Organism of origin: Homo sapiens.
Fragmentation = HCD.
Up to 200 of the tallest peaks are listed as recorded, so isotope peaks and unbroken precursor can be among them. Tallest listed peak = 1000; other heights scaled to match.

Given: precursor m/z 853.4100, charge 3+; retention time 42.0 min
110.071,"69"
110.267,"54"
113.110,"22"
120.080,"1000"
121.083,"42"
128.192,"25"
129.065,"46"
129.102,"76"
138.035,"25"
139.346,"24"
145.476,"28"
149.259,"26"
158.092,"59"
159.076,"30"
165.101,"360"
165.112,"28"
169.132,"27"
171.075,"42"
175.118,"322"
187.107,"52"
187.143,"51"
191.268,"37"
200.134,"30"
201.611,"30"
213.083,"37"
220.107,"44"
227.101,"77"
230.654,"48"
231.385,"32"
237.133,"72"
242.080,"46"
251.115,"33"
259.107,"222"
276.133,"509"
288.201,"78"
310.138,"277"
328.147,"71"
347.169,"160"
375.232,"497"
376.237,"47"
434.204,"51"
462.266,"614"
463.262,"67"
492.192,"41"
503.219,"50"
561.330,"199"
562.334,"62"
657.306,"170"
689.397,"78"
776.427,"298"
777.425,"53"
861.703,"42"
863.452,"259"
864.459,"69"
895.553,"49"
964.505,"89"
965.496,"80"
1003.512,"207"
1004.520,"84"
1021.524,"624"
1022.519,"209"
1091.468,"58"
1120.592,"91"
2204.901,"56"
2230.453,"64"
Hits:
  FQASSSSSPETLTDVGTSSQVSSLR (confident)
Modifications: none
Chemical formula: C105H172N30O44
Calculated mass: 2557.2144 Da
Error: -2.4 ppm
Fragment ions: 175.118 is y1+, 288.201 is y2+, 375.232 is y3+, 462.266 is y4+, 561.330 is y5+, 689.397 is y6+, 776.427 is y7+, 863.452 is y8+, 964.505 is y9+, 1021.524 is y10+, 1120.592 is y11+, 276.133 is b2+, 347.169 is b3+, 434.204 is b4+, 158.092 is y1-NH3+, 1003.512 is y10-H2O+, 259.107 is b2-NH3+, 503.219 is b5-H2O+, 1091.468 is b11-H2O+, 159.076 is int(AS), 187.107 is int(VS), 227.101 is int(PE), 310.138 is int(PET-H2O), 328.147 is int(PET), 657.306 is int(PETLTD), 120.080 is imm. F, 121.083 is imm. F isotope, 376.237 is y3+ isotope, 562.334 is y5+ isotope, 777.425 is y7+ isotope, 864.459 is y8+ isotope, 1004.520 is y10-H2O+ isotope, 1022.519 is y10+ isotope